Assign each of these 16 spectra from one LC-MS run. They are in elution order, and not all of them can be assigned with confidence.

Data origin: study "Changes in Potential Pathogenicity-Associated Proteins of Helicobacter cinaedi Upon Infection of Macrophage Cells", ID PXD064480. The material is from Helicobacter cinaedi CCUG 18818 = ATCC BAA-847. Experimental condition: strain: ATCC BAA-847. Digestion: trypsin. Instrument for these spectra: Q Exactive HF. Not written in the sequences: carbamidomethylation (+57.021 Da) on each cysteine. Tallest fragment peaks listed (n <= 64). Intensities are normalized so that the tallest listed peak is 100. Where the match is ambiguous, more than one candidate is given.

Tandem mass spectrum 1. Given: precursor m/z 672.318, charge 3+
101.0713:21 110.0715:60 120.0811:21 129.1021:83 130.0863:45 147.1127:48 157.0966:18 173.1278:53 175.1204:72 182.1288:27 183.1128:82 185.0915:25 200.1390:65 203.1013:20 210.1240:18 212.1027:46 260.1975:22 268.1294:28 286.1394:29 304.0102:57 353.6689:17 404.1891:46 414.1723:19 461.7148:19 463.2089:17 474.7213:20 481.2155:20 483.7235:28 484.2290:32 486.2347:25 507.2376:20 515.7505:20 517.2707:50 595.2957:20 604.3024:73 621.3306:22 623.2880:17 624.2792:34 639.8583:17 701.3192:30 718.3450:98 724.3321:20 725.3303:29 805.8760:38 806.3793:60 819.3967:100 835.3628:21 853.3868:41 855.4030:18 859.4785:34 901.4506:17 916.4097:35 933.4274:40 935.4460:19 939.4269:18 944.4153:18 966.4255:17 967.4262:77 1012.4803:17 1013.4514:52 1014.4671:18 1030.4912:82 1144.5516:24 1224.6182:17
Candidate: QVEFHTQNPNTNSLNDR via the M+1 peak
Probability correct: 0.98
Other candidates: none
Explained peaks:
- 819.3967: y7
- 718.3450: y6
- 1030.4912: y9
- 967.4262: b8-NH3
- 604.3024: y5
- 175.1204: y1
- 200.1390: a2
- 110.0715: imm. H
- 806.3793: b14(2+) 13C
- 1013.4514: y9-NH3
- 517.2707: y4
- 404.1891: y3
- 212.1027: NP internal
- 853.3868: b7-NH3
- 933.4274: y8
- 805.8760: b14(2+)
- 916.4097: y8-NH3
- 624.2792: b5-NH3
- 484.2290: b8-H2O(2+) 13C
- 701.3192: y6-NH3
- 725.3303: b6-NH3
- 483.7235: b8-H2O(2+)
- 486.2347: b4-H2O
- 1144.5516: y10
- 120.0811: imm. F
- 101.0713: a1
- 507.2376: y9-NH3(2+)
- 515.7505: y9(2+)
- 481.2155: HTQN internal
- 724.3321: b6-H2O
- 210.1240: b2-H2O
- 1012.4803: y9-H2O
- 623.2880: b5-H2O
- 966.4255: b8-H2O

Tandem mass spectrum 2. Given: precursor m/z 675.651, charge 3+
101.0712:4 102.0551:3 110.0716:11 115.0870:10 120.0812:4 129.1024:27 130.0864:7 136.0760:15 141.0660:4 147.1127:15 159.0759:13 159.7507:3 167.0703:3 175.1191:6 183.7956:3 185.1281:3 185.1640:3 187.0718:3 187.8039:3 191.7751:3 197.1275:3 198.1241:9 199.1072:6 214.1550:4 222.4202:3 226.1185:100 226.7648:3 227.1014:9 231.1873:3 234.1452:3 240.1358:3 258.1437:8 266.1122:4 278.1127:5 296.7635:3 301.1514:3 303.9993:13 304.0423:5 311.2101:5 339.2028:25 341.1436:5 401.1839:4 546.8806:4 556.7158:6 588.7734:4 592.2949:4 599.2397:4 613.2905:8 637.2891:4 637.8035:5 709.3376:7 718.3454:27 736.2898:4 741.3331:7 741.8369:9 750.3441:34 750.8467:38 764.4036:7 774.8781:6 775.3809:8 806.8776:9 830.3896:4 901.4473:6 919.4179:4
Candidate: DAPQIPENEEHTQM[+15.9949]LQK via the M+1 peak
Probability correct: 0.85
Other candidates: none
Explained peaks:
- 750.8467: y12(2+) 13C
- 750.3441: y12(2+)
- 718.3454: y12-CH4SO(2+)
- 129.1024: y1-H2O
- 339.2028: PQI internal
- 147.1127: y1
- 159.0759: a2
- 110.0716: imm. H
- 806.8776: y13(2+)
- 741.8369: y12-NH3(2+)
- 258.1437: y2-NH3
- 130.0864: y1-NH3
- 741.3331: y12-H2O(2+)
- 764.4036: y6
- 901.4473: y7
- 341.1436: PEN internal
- 637.2891: y10(2+)
- 266.1122: b3-H2O
- 736.2898: PENEEH internal
- 101.0712: imm. Q
- 187.0718: b2
- 102.0551: imm. E

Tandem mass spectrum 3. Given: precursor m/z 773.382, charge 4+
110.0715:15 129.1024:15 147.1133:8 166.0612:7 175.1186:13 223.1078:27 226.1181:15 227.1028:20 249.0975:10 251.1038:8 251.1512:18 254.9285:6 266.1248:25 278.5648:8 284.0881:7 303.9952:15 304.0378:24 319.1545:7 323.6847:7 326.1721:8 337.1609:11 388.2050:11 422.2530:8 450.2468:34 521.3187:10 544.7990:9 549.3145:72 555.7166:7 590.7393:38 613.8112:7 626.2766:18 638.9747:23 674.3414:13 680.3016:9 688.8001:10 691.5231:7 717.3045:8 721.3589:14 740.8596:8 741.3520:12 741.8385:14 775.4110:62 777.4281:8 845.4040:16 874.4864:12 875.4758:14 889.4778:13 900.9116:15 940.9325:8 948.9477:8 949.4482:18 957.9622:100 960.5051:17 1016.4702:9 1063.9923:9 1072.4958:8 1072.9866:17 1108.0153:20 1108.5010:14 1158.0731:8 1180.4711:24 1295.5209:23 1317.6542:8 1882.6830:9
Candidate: HQAIVPEVANDPQENENDKASKEQLER via the M+2 peak
Probability correct: 0.98
Other candidates: none
Explained peaks:
- 957.9622: y16(2+)
- 549.3145: b5
- 775.4110: b7
- 450.2468: b4
- 266.1248: b2
- 638.9747: y16(3+)
- 227.1028: PE internal
- 1108.0153: y19(2+)
- 626.2766: PEVAND internal
- 949.4482: y16-NH3(2+)
- 960.5051: y8
- 845.4040: y14(2+)
- 900.9116: y15-NH3(2+)
- 110.0715: imm. H
- 226.1181: PQ internal
- 674.3414: y5
- 175.1186: y1
- 889.4778: y7
- 874.4864: b8
- 337.1609: b3
- 388.2050: b7(2+)
- 521.3187: a5
- 249.0975: b2-NH3
- 1063.9923: y18-NH3(2+)
- 544.7990: y9(2+)
- 948.9477: y16-H2O(2+)
- 326.1721: VPE internal
- 1317.6542: y11
- 1072.4958: y18(2+)
- 422.2530: a4
- 319.1545: b3-H2O
- 323.6847: b6(2+)

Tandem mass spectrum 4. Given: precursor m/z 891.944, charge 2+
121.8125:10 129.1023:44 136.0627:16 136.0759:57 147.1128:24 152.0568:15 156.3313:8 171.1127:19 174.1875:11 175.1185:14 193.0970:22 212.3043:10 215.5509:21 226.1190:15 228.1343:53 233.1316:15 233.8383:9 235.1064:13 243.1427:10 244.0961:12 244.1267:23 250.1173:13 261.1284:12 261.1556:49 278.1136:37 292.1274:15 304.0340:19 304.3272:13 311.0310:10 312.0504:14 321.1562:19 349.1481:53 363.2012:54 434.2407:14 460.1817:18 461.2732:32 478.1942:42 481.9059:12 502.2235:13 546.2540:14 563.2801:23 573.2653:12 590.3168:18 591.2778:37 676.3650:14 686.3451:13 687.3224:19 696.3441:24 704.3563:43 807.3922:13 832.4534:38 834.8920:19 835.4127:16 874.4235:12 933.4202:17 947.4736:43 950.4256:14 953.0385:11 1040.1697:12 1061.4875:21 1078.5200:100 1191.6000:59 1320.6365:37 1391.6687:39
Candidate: IGGYAEIMDKNESLNK via the M+1 peak
Probability correct: 0.99
Other candidates: none
Explained peaks:
- 1078.5200: b10
- 1191.6000: y10
- 136.0759: imm. Y
- 228.1343: b3
- 349.1481: GGYA internal
- 261.1556: y2
- 129.1023: y1-H2O
- 704.3563: b7
- 947.4736: y8
- 1391.6687: y12
- 832.4534: y7
- 278.1136: GGY internal
- 1320.6365: y11
- 591.2778: b6
- 461.2732: y4
- 696.3441: y12(2+)
- 147.1128: y1
- 563.2801: a6
- 244.1267: y2-NH3
- 1061.4875: b10-NH3
- 687.3224: y6-NH3
- 171.1127: b2
- 834.8920: y15(2+)
- 590.3168: y5
- 835.4127: b8
- 292.1274: GYA internal
- 676.3650: a7
- 950.4256: b9
- 235.1064: YA internal
- 686.3451: b7-H2O
- 573.2653: b6-H2O
- 243.1427: y2-H2O

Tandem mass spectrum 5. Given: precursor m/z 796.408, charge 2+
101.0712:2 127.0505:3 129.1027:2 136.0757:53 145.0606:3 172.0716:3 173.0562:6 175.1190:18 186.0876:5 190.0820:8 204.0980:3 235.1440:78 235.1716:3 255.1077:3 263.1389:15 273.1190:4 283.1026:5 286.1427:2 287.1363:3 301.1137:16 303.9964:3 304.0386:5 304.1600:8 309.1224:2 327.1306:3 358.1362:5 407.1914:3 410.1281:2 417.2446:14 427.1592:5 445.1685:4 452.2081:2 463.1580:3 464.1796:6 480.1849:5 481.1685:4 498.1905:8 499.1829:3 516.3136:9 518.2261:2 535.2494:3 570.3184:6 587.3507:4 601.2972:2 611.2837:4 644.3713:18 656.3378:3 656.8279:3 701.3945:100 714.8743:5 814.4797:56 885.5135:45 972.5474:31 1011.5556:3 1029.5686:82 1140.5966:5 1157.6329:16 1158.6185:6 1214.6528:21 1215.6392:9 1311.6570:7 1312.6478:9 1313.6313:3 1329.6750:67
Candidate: YVN[+0.9840]GQGSALGGAVIER
Probability correct: 0.99
Other candidates: none
Explained peaks:
- 701.3945: y7
- 1029.5686: y11
- 235.1440: a2
- 1329.6750: y14
- 814.4797: y8
- 136.0757: imm. Y
- 885.5135: y9
- 972.5474: y10
- 1214.6528: y13
- 175.1190: y1
- 644.3713: y6
- 1157.6329: y12
- 301.1137: N[+0.9840]GQ internal
- 263.1389: b2
- 417.2446: y3
- 516.3136: y4
- 1312.6478: y14-NH3
- 304.1600: y2
- 1311.6570: y14-H2O
- 173.0562: N[+0.9840]G internal
- 570.3184: y5-NH3
- 186.0876: GQ internal
- 714.8743: y15(2+)
- 1140.5966: y12-NH3
- 358.1362: N[+0.9840]GQG internal
- 587.3507: y5
- 273.1190: QGS internal
- 656.3378: y14-H2O(2+)
- 127.0505: GS-H2O internal
- 145.0606: GS internal
- 1011.5556: y11-H2O
- 255.1077: QGS-H2O internal
- 287.1363: y2-NH3
- 656.8279: y14-NH3(2+)
- 101.0712: imm. Q

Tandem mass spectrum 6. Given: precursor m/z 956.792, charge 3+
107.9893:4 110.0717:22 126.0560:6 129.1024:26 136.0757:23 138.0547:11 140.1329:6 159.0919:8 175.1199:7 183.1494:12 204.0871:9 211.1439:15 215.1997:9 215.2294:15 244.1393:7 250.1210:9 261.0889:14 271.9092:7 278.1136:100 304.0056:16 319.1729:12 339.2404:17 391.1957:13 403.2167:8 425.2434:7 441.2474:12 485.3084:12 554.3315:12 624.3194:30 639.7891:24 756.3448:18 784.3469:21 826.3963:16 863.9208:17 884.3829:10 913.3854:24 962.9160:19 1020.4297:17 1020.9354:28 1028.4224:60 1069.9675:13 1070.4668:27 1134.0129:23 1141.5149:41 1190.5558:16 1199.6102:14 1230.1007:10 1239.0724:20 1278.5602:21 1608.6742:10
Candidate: YNLPLKVDSAGTSGWHIDECPHAGSR via the M+1 peak
Probability correct: 0.99
Other candidates: none
Explained peaks:
- 278.1136: b2
- 1028.4224: y9
- 1141.5149: y10
- 624.3194: y6
- 1020.9354: y19(2+) 13C
- 1070.4668: y20(2+) 13C
- 913.3854: y8
- 639.7891: y11(2+)
- 136.0757: imm. Y
- 1134.0129: y21(2+)
- 110.0717: imm. H
- 1278.5602: y11
- 784.3469: y7
- 1239.0724: y23(2+)
- 962.9160: y18(2+)
- 1020.4297: y19(2+)
- 863.9208: b16(2+)
- 339.2404: PLK internal
- 1190.5558: y22(2+)
- 211.1439: LP internal
- 261.0889: b2-NH3
- 1069.9675: y20(2+)
- 391.1957: b3
- 319.1729: y3
- 183.1494: LP-CO internal
- 1608.6742: y14
- 1230.1007: y23-H2O(2+)
- 250.1210: a2
- 159.0919: imm. W
- 244.1393: y2-H2O
- 175.1199: y1

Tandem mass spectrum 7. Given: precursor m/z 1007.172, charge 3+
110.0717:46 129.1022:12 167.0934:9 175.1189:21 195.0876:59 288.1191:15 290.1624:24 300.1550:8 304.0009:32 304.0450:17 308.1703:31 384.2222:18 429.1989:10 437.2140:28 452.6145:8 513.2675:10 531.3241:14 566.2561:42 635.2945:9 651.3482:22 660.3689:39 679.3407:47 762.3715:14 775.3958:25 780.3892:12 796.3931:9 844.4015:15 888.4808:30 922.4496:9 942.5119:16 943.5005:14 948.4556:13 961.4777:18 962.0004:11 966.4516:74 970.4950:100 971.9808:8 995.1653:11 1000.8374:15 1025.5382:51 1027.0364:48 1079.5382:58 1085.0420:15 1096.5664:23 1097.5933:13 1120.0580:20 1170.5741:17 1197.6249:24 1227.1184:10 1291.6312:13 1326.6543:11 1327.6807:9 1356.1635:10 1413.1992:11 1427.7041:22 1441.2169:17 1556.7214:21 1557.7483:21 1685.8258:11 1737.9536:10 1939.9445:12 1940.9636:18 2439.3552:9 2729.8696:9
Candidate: HGLEEITADIPGTKETETAHLDESGIVR via the M+1 peak
Probability correct: 0.99
Other candidates: none
Explained peaks:
- 970.4950: y18(2+)
- 966.4516: b9
- 195.0876: b2
- 1079.5382: b10
- 1025.5382: y9
- 1027.0364: y19(2+)
- 679.3407: b6
- 110.0717: imm. H
- 566.2561: b5
- 660.3689: y6
- 308.1703: b3
- 888.4808: y8
- 437.2140: b4
- 775.3958: y7
- 1197.6249: y11
- 290.1624: b3-H2O
- 1096.5664: y10
- 1427.7041: y13
- 651.3482: a6
- 175.1189: y1
- 1120.0580: y21(2+)
- 961.4777: y18-H2O(2+)
- 1940.9636: y18 13C
- 384.2222: PGTK internal
- 1441.2169: y27(2+)
- 1170.5741: y22(2+)
- 288.1191: TAD internal
- 1000.8374: prec-H2O(3+)
- 531.3241: y5
- 762.3715: b7-H2O
- 1291.6312: y24(2+)
- 948.4556: b9-H2O
- 780.3892: b7
- 1939.9445: y18
- 1326.6543: y12
- 513.2675: y9(2+)
- 429.1989: GLEE internal
- 1356.1635: y25(2+)
- 1227.1184: y23(2+)
- 167.0934: a2
- 796.3931: b15(2+)
- 300.1550: GLE internal

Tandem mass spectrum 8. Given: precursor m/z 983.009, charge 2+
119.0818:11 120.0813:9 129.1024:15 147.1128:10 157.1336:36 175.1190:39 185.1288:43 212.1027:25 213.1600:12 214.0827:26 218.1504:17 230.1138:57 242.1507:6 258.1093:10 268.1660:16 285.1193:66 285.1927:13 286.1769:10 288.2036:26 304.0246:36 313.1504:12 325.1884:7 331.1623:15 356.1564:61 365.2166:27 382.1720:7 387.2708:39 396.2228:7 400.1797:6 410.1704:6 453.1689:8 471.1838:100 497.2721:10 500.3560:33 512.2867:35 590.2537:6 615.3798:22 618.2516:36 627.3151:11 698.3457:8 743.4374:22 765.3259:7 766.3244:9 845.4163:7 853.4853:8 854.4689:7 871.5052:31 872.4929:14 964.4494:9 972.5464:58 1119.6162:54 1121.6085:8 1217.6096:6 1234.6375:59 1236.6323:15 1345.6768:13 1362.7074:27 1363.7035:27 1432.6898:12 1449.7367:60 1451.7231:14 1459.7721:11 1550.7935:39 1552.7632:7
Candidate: ALTQTSQDFTQQDIVLR via the M+1 peak
Probability correct: 0.99
Other candidates: none
Explained peaks:
- 1449.7367: y12
- 1234.6375: y10
- 972.5464: y8
- 230.1138: TQ internal
- 1119.6162: y9
- 185.1288: b2
- 175.1190: y1
- 1550.7935: y13
- 387.2708: y3
- 157.1336: a2
- 500.3560: y4
- 871.5052: y7
- 1363.7035: y11 13C
- 1362.7074: y11
- 288.2036: y2
- 212.1027: TQ-H2O internal
- 743.4374: y6
- 615.3798: y5
- 268.1660: b3-H2O
- 331.1623: TQT internal
- 1345.6768: y11-NH3
- 313.1504: TQT-H2O internal
- 213.1600: IV internal
- 1432.6898: y12-NH3
- 286.1769: b3
- 497.2721: b5-H2O
- 120.0813: imm. F
- 853.4853: y7-H2O
- 396.2228: b4-H2O
- 854.4689: y7-NH3
- 845.4163: b8
- 1217.6096: y10-NH3

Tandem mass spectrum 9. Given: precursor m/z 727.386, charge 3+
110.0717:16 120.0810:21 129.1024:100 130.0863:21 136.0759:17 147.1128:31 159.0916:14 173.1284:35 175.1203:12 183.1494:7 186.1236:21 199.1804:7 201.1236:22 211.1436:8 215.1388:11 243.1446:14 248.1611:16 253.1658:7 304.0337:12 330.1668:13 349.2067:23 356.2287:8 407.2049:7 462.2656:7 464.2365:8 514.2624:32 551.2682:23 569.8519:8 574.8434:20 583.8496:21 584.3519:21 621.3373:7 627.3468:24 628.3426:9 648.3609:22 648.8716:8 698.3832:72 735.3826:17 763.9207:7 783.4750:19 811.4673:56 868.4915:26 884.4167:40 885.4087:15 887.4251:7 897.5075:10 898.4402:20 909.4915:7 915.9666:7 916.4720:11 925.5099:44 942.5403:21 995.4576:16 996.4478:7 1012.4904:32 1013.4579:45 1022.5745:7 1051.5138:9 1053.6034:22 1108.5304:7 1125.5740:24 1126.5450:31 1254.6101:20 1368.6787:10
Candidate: IREDIAIGGKLEWFSDTTK via the M+1 peak
Probability correct: 0.99
Other candidates: none
Explained peaks:
- 129.1024: y1-H2O
- 698.3832: b6
- 811.4673: b7
- 1013.4579: y8
- 925.5099: b9
- 884.4167: y7
- 514.2624: b4
- 1126.5450: y9
- 147.1128: y1
- 868.4915: b8
- 627.3468: b5
- 551.2682: y5
- 349.2067: y3
- 1053.6034: b10
- 186.1236: GK internal
- 584.3519: b11(2+) 13C
- 120.0810: imm. F
- 130.0863: y1-NH3
- 583.8496: b11(2+)
- 574.8434: b11-H2O(2+)
- 783.4750: a7
- 995.4576: y8-H2O
- 248.1611: y2
- 159.0916: imm. W
- 243.1446: GGK internal
- 916.4720: b16(2+) 13C
- 1368.6787: y12
- 464.2365: y4
- 356.2287: IGGK internal
- 1108.5304: y9-H2O
- 915.9666: b16(2+)
- 253.1658: b2-NH3

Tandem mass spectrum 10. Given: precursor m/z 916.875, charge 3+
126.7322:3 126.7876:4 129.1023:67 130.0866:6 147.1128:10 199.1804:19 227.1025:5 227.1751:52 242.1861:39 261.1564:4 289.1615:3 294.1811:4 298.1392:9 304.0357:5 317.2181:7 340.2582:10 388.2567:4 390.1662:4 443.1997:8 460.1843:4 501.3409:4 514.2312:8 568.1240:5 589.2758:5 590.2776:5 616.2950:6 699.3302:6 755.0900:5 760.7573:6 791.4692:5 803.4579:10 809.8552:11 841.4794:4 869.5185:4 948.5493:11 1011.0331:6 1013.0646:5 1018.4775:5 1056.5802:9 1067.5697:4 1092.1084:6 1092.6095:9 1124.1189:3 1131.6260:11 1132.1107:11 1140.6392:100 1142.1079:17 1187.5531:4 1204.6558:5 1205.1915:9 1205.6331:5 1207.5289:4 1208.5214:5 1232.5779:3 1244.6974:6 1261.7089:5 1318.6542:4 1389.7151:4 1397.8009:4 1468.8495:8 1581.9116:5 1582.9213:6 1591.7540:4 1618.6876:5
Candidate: ILLKPASEGTGVIAGGSTRPVIELAGIK via the M+1 peak
Probability correct: 0.99
Other candidates: none
Explained peaks:
- 1140.6392: y24(2+)
- 129.1023: y1-H2O
- 227.1751: b2
- 242.1861: y2-H2O
- 199.1804: a2
- 1131.6260: y24-H2O(2+)
- 1132.1107: y24-NH3(2+)
- 948.5493: y20(2+)
- 147.1128: y1
- 340.2582: b3
- 803.4579: y25(3+)
- 1056.5802: y22(2+)
- 1092.6095: y23(2+) 13C
- 1468.8495: y15
- 317.2181: y3
- 130.0866: y1-NH3
- 1092.1084: y23(2+)
- 1582.9213: y16 13C
- 1244.6974: b26(2+)
- 1204.6558: y25(2+)
- 1013.0646: y21(2+)
- 1581.9116: y16
- 791.4692: y16(2+)
- 1397.8009: y14
- 388.2567: y4
- 501.3409: y5
- 869.5185: y18(2+)
- 1124.1189: b23(2+)

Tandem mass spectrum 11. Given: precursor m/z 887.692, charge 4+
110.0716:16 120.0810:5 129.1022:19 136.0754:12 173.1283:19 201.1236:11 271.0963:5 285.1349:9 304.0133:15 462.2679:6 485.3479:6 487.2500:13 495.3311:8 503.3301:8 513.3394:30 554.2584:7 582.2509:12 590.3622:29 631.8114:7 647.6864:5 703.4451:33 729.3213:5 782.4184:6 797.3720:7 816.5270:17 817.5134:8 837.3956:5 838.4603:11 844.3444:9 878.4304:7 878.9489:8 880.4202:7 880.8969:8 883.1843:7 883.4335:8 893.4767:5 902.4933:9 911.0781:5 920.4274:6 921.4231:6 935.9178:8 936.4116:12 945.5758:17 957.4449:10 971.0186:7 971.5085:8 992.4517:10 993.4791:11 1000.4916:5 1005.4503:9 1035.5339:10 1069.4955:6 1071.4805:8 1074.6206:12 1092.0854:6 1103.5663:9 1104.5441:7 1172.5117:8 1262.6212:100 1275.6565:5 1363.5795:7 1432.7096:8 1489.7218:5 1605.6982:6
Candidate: SIEDHFDINYELEHQISGTDKEELLSSIRK via the M+2 peak
Probability correct: 0.99
Other candidates: none
Explained peaks:
- 703.4451: y6
- 590.3622: y5
- 129.1022: y1-H2O
- 173.1283: a2
- 945.5758: y8
- 816.5270: y7
- 110.0716: imm. H
- 136.0754: imm. Y
- 582.2509: b5
- 936.4116: b15(2+) 13C
- 1074.6206: y9
- 838.4603: y15(2+)
- 201.1236: b2
- 992.4517: b16(2+)
- 1035.5339: y18(2+)
- 957.4449: b8
- 902.4933: y16(2+)
- 285.1349: HF internal
- 844.3444: b7
- 935.9178: b15(2+)
- 503.3301: y4
- 1172.5117: b20(2+)
- 1071.4805: b9
- 971.0186: y17(2+)
- 1363.5795: b11
- 554.2584: a5
- 1605.6982: b13
- 1092.0854: y19(2+)
- 893.4767: y16-H2O(2+)
- 729.3213: b6
- 120.0810: imm. F
- 647.6864: y17(3+)

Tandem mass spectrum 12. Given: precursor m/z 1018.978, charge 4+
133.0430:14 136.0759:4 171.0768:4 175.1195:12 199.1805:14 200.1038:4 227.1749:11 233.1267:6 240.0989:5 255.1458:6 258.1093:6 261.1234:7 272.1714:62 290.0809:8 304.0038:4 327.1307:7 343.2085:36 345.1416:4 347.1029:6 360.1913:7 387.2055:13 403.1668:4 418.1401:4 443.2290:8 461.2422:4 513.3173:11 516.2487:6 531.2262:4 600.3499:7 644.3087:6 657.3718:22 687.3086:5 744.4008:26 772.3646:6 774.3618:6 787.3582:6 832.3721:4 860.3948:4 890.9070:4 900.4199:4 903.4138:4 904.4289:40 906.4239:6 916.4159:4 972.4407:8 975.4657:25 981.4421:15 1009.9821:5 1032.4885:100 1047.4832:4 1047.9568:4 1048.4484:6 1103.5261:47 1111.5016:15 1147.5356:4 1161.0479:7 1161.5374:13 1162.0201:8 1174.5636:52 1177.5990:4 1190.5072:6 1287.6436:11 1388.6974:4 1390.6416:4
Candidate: ILCEGAQGSMLDIDHGTYPYVTSSSTIAAGACSGSGLAPR via the M+2 peak
Probability correct: 0.99
Other candidates: none
Explained peaks:
- 1032.4885: y11
- 272.1714: y2
- 1174.5636: y13
- 1103.5261: y12
- 904.4289: y9
- 343.2085: y3
- 744.4008: y8
- 975.4657: y10
- 657.3718: y7
- 981.4421: b18(2+)
- 1111.5016: b20(2+)
- 199.1805: a2
- 133.0430: imm. C(cam)
- 387.2055: b3
- 175.1195: y1
- 513.3173: y5
- 227.1749: b2
- 1287.6436: y14
- 290.0809: CE internal
- 972.4407: b18-H2O(2+)
- 360.1913: PYV internal
- 261.1234: YP internal
- 600.3499: y6
- 255.1458: y2-NH3
- 772.3646: b7
- 347.1029: CEG internal
- 516.2487: b4
- 233.1267: YP-CO internal
- 644.3087: b6
- 258.1093: EGA internal
- 240.0989: EGA-H2O internal
- 461.2422: PYVT internal
- 136.0759: imm. Y
- 890.9070: b17-H2O(2+)
- 200.1038: AQ internal
- 1388.6974: y15
- 916.4159: b9
- 403.1668: LCE internal
- 418.1401: CEGA internal

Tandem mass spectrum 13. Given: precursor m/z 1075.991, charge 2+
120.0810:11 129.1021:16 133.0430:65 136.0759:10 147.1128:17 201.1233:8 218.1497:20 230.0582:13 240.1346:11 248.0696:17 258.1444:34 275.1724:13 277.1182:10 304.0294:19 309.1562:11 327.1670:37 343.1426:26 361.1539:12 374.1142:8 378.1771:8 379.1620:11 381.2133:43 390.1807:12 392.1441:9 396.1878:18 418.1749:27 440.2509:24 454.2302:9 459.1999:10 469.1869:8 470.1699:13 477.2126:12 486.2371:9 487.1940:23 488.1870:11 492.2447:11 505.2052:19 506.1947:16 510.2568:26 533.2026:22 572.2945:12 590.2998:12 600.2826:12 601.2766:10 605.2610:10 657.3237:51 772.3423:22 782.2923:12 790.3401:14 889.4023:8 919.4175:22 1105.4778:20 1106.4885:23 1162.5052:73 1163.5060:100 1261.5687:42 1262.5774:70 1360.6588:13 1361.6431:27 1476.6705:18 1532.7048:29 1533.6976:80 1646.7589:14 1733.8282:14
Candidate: SGICSIGDVVGGEFDFEYAK via the M+1 peak
Probability correct: 0.99
Other candidates: none
Explained peaks:
- 1163.5060: y10 13C
- 1162.5052: y10
- 1262.5774: y11 13C
- 133.0430: imm. C(cam)
- 657.3237: y5
- 381.2133: y3
- 1261.5687: y11
- 258.1444: b3
- 418.1749: b4
- 510.2568: y4
- 343.1426: ICS-H2O internal
- 1106.4885: y9 13C
- 487.1940: b5-H2O
- 919.4175: y7
- 218.1497: y2
- 1105.4778: y9
- 505.2052: b5
- 248.0696: CS internal
- 147.1128: y1
- 129.1021: y1-H2O
- 790.3401: b8
- 230.0582: CS-H2O internal
- 477.2126: a5
- 361.1539: ICS internal
- 390.1807: a4
- 600.2826: b6-H2O
- 240.1346: b3-H2O
- 492.2447: y4-H2O
- 120.0810: imm. F
- 277.1182: EF internal
- 136.0759: imm. Y
- 392.1441: EFD internal
- 889.4023: b9
- 201.1233: y2-NH3

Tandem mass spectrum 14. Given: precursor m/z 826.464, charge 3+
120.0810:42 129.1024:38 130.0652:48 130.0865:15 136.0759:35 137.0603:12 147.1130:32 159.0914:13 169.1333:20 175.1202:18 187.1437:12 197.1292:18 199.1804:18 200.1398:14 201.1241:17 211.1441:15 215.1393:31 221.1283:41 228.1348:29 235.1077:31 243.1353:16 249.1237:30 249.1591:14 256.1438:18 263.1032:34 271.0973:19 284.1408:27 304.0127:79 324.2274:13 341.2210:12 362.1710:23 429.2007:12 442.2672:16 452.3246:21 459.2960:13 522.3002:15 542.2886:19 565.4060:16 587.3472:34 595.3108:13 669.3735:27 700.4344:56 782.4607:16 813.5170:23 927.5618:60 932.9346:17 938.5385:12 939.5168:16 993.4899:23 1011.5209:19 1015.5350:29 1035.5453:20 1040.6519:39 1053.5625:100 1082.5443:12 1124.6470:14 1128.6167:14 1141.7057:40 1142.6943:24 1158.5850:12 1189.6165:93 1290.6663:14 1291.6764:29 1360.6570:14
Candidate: KPLIIDSN[+0.9840]GNPWTINLIQQALK
Probability correct: 0.75
Other candidates: KPLIIDSNGN[+0.9840]PWTINLIQQALK, 0.20
Explained peaks under the best match:
- 1053.5625: b10
- 927.5618: y8
- 700.4344: y6
- 1141.7057: y10
- 1040.6519: y9
- 129.1024: y1-H2O
- 587.3472: y5
- 147.1130: y1
- 813.5170: y7
- 452.3246: b4
- 1035.5453: b10-H2O
- 442.2672: y4-NH3
- 565.4060: b5
- 939.5168: b9
- 130.0865: y1-NH3
- 1124.6470: y10-NH3
- 459.2960: y4
- 324.2274: PLI internal
- 159.0914: imm. W
- 341.2210: INL internal

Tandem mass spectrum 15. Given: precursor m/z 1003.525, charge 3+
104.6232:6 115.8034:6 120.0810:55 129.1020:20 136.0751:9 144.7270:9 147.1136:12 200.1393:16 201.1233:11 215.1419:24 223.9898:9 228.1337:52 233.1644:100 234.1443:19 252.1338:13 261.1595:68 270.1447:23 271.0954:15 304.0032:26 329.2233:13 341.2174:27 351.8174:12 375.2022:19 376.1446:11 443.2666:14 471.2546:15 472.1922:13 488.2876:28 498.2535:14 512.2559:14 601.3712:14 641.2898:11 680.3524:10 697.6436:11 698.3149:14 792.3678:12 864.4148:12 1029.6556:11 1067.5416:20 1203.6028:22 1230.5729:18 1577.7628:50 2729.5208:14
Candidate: FILNLPATVEMSLPHIYAQQVEFMSK via the M+2 peak
Probability correct: 0.90
Other candidates: none
Explained peaks:
- 233.1644: a2
- 261.1595: b2
- 120.0810: imm. F
- 228.1337: LN internal
- 1577.7628: y13
- 488.2876: b4
- 341.2174: ILN internal
- 270.1447: PAT internal
- 1203.6028: y21(2+)
- 129.1020: y1-H2O
- 234.1443: y2
- 1230.5729: y10
- 200.1393: LN-CO internal
- 471.2546: b4-NH3
- 512.2559: y4
- 498.2535: PATVE internal
- 601.3712: b5
- 252.1338: PAT-H2O internal
- 147.1136: y1
- 641.2898: y5
- 201.1233: TV internal
- 136.0751: imm. Y

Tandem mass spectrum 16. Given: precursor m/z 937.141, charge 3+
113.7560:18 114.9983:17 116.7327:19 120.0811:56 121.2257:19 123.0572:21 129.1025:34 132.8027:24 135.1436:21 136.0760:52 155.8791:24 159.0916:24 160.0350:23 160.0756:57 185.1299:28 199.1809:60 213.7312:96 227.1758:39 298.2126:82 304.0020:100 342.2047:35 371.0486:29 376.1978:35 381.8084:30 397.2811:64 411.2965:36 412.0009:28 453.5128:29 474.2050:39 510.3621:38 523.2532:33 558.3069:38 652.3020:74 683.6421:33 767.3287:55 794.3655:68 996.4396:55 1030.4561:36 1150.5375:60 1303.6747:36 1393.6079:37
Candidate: ILAIVPPNIQEDISYFTQN[+0.9840]EFSNR
Probability correct: 0.90
Other candidates: none
Explained peaks:
- 298.2126: b3
- 652.3020: y5
- 397.2811: LAIV internal
- 199.1809: a2
- 1150.5375: y19(2+)
- 120.0811: imm. F
- 996.4396: y8
- 767.3287: y6
- 136.0760: imm. Y
- 227.1758: b2
- 510.3621: b5
- 1393.6079: y11
- 411.2965: b4
- 376.1978: y3
- 523.2532: y4
- 185.1299: LA internal